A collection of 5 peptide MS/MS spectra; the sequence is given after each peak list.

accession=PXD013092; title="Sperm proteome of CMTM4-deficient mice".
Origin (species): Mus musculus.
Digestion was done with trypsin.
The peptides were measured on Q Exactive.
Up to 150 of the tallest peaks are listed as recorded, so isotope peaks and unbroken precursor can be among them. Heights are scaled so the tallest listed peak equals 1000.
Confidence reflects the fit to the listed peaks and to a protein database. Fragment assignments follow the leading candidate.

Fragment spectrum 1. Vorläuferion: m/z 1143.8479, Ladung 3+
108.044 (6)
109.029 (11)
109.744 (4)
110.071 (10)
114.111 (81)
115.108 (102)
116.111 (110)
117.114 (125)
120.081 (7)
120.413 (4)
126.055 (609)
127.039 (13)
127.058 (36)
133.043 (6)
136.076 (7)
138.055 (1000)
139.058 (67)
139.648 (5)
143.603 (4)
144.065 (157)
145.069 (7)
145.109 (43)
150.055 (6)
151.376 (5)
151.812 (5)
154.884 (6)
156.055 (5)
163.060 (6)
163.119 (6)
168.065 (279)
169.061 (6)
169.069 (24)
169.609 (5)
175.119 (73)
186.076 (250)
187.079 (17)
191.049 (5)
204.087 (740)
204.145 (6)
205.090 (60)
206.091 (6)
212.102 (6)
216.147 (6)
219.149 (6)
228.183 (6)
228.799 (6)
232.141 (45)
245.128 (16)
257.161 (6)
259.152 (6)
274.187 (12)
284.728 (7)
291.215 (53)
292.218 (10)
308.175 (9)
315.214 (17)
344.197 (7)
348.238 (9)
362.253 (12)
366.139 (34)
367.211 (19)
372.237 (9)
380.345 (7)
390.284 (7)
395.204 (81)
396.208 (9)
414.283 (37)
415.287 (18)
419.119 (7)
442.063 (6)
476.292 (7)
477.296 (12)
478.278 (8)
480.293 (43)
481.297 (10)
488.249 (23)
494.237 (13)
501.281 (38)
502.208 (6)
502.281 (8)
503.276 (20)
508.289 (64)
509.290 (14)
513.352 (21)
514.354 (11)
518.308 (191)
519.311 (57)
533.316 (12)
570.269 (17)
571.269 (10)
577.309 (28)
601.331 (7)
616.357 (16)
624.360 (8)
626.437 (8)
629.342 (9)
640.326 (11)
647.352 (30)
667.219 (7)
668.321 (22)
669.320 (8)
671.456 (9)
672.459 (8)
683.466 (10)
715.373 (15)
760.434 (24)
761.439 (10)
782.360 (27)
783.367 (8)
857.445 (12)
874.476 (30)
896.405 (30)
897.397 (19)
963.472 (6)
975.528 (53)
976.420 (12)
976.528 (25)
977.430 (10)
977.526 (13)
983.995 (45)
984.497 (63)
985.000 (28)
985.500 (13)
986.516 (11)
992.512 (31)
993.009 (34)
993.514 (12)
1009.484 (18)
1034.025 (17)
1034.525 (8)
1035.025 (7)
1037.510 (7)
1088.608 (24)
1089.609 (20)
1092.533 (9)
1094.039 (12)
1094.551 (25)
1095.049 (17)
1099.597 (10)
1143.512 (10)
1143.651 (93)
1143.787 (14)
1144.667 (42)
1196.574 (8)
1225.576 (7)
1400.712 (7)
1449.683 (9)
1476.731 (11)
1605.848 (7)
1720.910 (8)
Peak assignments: y1 at 175.12; y2 at 274.19; y4 at 518.31; y5 at 647.35; y6 at 760.43; y7 at 874.48; y8 at 975.53; y9 at 1088.61; y12 at 1476.73; b1 at 232.14; b2 at 395.20; b3 at 508.29; b4 at 668.32; b5 at 782.36; b6 at 896.41; b7 at 1009.48; y4-NH3 at 501.28; y7-NH3 at 857.45; a2 at 367.21; a3 at 480.29; a4 at 640.33; HexNAc fragment oxonium at 138.06; HexNAc fragment oxonium at 144.07; HexNAc-2H2O oxonium at 168.07; HexNAc-H2O oxonium at 186.08; HexNAc oxonium at 204.09; HexHexNAc oxonium at 366.14; Y0(2+) at 992.51; Y1(2+) at 1094.04; prec(3+) at 1143.51; int. PF at 245.13; int. PFV at 344.20; int. LC(cam)NN at 502.21; immonium C(cam) at 133.04; intact tag at 145.11; tag reporter at 114.11; tag reporter at 115.11; tag reporter at 116.11; tag reporter at 117.11; HexNAc fragment oxonium iso1 at 139.06; HexNAc fragment oxonium iso1 at 145.07; HexNAc-2H2O oxonium iso1 at 169.07; HexNAc-H2O oxonium iso1 at 187.08; HexNAc oxonium iso1 at 205.09; HexNAc oxonium iso2 at 206.09; b2 iso1 at 396.21; a3 iso1 at 481.30; y4-NH3 iso1 at 502.28; b3 iso1 at 509.29; y4 iso1 at 519.31; b4 iso1 at 669.32; y6 iso1 at 761.44; b5 iso1 at 783.37; y8 iso1 at 976.53; y8 iso2 at 977.53; Y0(2+) iso1 at 993.01; Y0(2+) iso2 at 993.51; y9 iso1 at 1089.61
ID: (itraq4)-SYLC(cam)NNLTNLEPFVR, glycosylated (about 1445 Da of glycan, composition uncertain), taking the precursor as the M+1 isotope peak [90%]

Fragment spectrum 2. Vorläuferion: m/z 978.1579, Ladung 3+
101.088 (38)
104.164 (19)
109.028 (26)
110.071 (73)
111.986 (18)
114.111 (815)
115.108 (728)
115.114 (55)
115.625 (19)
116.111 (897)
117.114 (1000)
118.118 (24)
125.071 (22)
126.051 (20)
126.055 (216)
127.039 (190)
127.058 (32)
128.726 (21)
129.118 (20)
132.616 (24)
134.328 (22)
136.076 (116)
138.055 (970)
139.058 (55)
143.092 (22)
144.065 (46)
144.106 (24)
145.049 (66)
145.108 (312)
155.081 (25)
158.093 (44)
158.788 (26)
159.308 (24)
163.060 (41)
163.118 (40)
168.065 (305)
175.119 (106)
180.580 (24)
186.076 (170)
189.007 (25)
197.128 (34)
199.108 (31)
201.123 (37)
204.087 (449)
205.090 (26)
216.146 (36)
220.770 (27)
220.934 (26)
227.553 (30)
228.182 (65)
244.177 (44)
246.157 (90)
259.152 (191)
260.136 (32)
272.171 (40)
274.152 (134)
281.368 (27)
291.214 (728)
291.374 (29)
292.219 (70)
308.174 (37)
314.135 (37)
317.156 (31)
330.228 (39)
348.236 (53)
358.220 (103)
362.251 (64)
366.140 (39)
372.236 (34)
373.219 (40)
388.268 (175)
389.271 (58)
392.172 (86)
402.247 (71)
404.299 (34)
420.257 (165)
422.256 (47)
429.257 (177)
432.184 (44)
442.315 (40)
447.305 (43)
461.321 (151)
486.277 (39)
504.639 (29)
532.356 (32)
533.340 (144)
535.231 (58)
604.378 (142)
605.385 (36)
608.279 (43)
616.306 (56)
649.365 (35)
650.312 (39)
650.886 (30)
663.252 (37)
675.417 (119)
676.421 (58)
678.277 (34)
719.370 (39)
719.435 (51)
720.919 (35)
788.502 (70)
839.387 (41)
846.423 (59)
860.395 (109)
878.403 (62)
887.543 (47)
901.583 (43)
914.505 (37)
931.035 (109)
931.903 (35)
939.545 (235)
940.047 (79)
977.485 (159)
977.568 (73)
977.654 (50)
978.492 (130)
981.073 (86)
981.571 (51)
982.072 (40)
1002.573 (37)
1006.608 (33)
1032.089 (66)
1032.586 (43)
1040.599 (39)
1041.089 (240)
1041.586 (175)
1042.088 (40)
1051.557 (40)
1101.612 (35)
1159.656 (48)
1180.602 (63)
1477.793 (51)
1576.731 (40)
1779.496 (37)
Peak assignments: y1 at 291.21; y2 at 420.26; y3 at 533.34; y4 at 604.38; y5 at 675.42; y6 at 788.50; y7 at 901.58; y9 at 1159.66; b1 at 259.15; b4 at 719.44; y2-H2O at 402.25; b11-H2O(2+) at 720.92; HexNAc fragment oxonium at 138.06; HexNAc fragment oxonium at 144.07; HexNAc-2H2O oxonium at 168.07; HexNAc-H2O oxonium at 186.08; HexNAc oxonium at 204.09; HexHexNAc oxonium at 366.14; Y0(2+) at 939.55; Y1(2+) at 1041.09; intact tag at 145.11; tag reporter at 114.11; tag reporter at 115.11; tag reporter at 115.11; tag reporter at 116.11; tag reporter at 117.11; tag reporter iso1 at 118.12; HexNAc fragment oxonium iso1 at 139.06; HexNAc oxonium iso1 at 205.09; y1 iso1 at 292.22; y4 iso1 at 605.39; y5 iso1 at 676.42; Y0(2+) iso1 at 940.05; Y1(2+) iso1 at 1041.59; Y1(2+) iso2 at 1042.09
ID: (itraq4)-N(HexNAc2Hex4)STK(itraq4)EEILAALEK(itraq4) [90%]
Calculated mass: 2931.4536 Da
Precursor mass error: -0.6 ppm
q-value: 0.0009

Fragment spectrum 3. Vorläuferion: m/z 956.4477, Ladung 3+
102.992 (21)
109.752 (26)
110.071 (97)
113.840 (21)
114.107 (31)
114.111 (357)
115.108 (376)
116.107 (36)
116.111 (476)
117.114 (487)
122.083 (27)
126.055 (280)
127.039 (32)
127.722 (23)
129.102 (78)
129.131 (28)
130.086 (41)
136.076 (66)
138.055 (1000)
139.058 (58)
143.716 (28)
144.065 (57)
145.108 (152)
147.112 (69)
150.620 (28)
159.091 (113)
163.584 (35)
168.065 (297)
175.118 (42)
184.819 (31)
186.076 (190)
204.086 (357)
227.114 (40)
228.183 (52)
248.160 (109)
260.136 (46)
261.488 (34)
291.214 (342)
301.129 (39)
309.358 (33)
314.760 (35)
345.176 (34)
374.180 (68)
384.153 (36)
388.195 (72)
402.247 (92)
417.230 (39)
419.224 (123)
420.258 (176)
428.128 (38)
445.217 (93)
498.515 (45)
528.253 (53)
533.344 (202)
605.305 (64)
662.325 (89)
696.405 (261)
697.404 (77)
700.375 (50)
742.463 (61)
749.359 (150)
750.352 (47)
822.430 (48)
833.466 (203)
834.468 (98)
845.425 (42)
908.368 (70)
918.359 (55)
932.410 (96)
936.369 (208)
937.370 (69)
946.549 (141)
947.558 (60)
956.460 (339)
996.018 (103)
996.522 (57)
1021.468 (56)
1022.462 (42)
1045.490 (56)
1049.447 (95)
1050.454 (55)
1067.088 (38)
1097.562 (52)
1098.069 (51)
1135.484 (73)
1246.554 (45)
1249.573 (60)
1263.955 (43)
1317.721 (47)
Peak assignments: y1 at 291.21; y2 at 420.26; y3 at 533.34; y4 at 696.41; y5 at 833.47; y6 at 946.55; y9 at 1317.72; b1 at 260.14; b2 at 374.18; b3 at 445.22; b7 at 932.41; b8 at 1045.49; y2-H2O at 402.25; b4-H2O at 528.25; HexNAc fragment oxonium at 138.06; HexNAc fragment oxonium at 144.07; HexNAc-2H2O oxonium at 168.07; HexNAc-H2O oxonium at 186.08; HexNAc oxonium at 204.09; Y0(2+) at 996.02; Y1(2+) at 1097.56; prec(3+) at 956.46; int. HY at 301.13; immonium H at 110.07; immonium Y at 136.08; intact tag at 145.11; tag reporter at 114.11; tag reporter at 114.11; tag reporter at 115.11; tag reporter at 116.11; tag reporter at 116.11; tag reporter at 117.11; HexNAc fragment oxonium iso1 at 139.06; y4 iso1 at 697.40; y5 iso1 at 834.47; y6 iso1 at 947.56; Y0(2+) iso1 at 996.52; Y1(2+) iso1 at 1098.07
ID: (itraq4)-DNATQEEILHYLEK(itraq4) plus an N-glycan near 876 Da; its composition is open [90%]

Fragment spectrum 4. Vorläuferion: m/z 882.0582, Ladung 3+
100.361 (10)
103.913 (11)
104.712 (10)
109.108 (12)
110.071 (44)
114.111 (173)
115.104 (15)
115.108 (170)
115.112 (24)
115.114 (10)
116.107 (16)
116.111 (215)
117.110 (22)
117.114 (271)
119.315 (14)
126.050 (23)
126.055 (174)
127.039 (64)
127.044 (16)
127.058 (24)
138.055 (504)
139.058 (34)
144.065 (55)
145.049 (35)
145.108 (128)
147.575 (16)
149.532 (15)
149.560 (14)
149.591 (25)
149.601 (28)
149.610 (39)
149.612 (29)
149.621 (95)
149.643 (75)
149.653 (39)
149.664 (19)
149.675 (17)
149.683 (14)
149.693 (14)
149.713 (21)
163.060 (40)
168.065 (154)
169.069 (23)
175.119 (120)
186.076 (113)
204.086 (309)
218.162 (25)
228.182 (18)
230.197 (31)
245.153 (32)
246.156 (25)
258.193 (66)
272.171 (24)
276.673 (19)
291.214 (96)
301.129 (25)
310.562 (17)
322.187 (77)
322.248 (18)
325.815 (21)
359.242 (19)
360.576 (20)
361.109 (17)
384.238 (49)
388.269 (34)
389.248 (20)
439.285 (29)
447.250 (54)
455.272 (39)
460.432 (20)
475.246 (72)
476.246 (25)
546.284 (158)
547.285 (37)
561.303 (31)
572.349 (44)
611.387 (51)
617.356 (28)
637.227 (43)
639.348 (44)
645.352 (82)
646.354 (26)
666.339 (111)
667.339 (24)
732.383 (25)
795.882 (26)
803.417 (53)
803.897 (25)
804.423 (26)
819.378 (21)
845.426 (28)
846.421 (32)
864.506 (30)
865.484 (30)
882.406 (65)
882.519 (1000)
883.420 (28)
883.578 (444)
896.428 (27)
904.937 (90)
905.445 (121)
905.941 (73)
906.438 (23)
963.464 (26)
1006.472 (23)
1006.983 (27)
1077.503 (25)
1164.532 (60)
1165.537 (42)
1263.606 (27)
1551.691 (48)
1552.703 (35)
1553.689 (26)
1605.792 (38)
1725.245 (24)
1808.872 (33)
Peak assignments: y1 at 175.12; y3 at 389.25; b1 at 258.19; b3 at 475.25; b4 at 546.28; b5 at 645.35; b6 at 732.38; b7 at 846.42; a1 at 230.20; a3 at 447.25; a5 at 617.36; HexNAc fragment oxonium at 138.06; HexNAc fragment oxonium at 144.07; HexNAc-2H2O oxonium at 168.07; HexNAc-H2O oxonium at 186.08; HexNAc oxonium at 204.09; Y1(2+) at 904.94; Y0 at 1605.79; Y1 at 1808.87; intact tag at 145.11; tag reporter at 114.11; tag reporter at 115.10; tag reporter at 115.11; tag reporter at 115.11; tag reporter at 115.11; tag reporter at 116.11; tag reporter at 116.11; tag reporter at 117.11; tag reporter at 117.11; HexNAc fragment oxonium iso1 at 139.06; HexNAc-2H2O oxonium iso1 at 169.07; b3 iso1 at 476.25; b4 iso1 at 547.29; b5 iso1 at 646.35; Y1(2+) iso1 at 905.45; Y1(2+) iso2 at 905.94; Y1(2+) iso3 at 906.44
ID: (itraq4)-IGC(cam)AVSNC(cam)PNLTR, glycosylated (about 1038 Da of glycan, composition uncertain) [90%]

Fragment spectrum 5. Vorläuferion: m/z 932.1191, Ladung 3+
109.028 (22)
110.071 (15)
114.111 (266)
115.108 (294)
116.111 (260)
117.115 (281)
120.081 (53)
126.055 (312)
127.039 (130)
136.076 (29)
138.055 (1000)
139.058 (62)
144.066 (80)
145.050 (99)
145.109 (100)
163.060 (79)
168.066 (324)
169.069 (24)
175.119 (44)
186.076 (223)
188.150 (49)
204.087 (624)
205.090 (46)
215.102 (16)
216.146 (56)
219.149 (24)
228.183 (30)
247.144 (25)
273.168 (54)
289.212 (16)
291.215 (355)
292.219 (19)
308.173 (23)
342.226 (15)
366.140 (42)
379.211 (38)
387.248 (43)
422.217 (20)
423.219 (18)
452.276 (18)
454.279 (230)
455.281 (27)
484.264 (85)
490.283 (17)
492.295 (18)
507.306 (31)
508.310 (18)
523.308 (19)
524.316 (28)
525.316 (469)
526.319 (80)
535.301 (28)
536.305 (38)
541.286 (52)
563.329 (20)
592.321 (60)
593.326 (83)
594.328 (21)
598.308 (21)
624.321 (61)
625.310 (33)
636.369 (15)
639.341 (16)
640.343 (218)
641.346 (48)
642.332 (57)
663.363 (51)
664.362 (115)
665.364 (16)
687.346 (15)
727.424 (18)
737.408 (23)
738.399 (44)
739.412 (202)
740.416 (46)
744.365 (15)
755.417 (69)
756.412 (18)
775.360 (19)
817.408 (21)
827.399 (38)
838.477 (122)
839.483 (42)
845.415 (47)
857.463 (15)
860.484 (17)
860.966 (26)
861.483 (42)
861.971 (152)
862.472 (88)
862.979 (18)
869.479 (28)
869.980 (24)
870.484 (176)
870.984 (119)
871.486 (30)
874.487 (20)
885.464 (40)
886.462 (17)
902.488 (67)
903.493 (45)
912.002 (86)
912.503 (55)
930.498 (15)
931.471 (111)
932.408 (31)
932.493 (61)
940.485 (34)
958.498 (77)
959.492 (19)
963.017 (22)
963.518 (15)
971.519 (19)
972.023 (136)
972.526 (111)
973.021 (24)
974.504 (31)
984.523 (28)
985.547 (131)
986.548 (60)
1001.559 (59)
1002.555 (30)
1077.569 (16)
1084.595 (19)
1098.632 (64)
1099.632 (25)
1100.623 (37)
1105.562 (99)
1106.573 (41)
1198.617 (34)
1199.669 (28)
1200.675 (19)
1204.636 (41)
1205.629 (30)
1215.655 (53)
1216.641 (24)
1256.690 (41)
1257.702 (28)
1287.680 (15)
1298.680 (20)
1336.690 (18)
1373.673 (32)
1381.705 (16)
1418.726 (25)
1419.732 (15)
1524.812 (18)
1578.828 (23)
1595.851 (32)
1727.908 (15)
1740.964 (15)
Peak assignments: y1 at 291.22; y2 at 454.28; y3 at 525.32; y4 at 640.34; y5 at 739.41; y6 at 838.48; y7 at 985.55; y8 at 1098.63; y9 at 1199.67; y10 at 1256.69; y13 at 1524.81; b1 at 216.15; b2 at 273.17; b4 at 484.26; b5 at 541.29; b6 at 642.33; b7 at 755.42; b8 at 902.49; b9 at 1001.56; b10 at 1100.62; b11 at 1215.66; y3-H2O at 507.31; b6-H2O at 624.32; b6-NH3 at 625.31; b7-H2O at 737.41; b8-NH3 at 885.46; b9-NH3 at 984.52; b11-NH3 at 1198.62; a1 at 188.15; a7 at 727.42; a8 at 874.49; HexNAc fragment oxonium at 138.06; HexNAc fragment oxonium at 144.07; HexNAc-2H2O oxonium at 168.07; HexNAc-H2O oxonium at 186.08; HexNAc oxonium at 204.09; HexHexNAc oxonium at 366.14; Y0(2+) at 870.48; Y1(2+) at 972.02; int. VD at 215.10; int. FV-CO at 219.15; int. FV at 247.14; immonium F at 120.08; immonium Y at 136.08; intact tag at 145.11; tag reporter at 114.11; tag reporter at 115.11; tag reporter at 116.11; tag reporter at 117.12; HexNAc fragment oxonium iso1 at 139.06; HexNAc-2H2O oxonium iso1 at 169.07; HexNAc oxonium iso1 at 205.09; y1 iso1 at 292.22; y2 iso1 at 455.28; y3-H2O iso1 at 508.31; y3 iso1 at 526.32; y4 iso1 at 641.35; y5 iso1 at 740.42; y6 iso1 at 839.48; Y0(2+) iso1 at 870.98; Y0(2+) iso2 at 871.49; b8-NH3 iso1 at 886.46; b8 iso1 at 903.49; Y1(2+) iso1 at 972.53; Y1(2+) iso2 at 973.02; y7 iso1 at 986.55; b9 iso1 at 1002.56; y8 iso1 at 1099.63; y9 iso1 at 1200.68; y10 iso1 at 1257.70
ID: (itraq4)-AGPN(HexNAc2Hex4)GTLFVVDAYK(itraq4) [90%]
Calculated mass: 2793.3198 Da
Precursor mass error: +5.6 ppm
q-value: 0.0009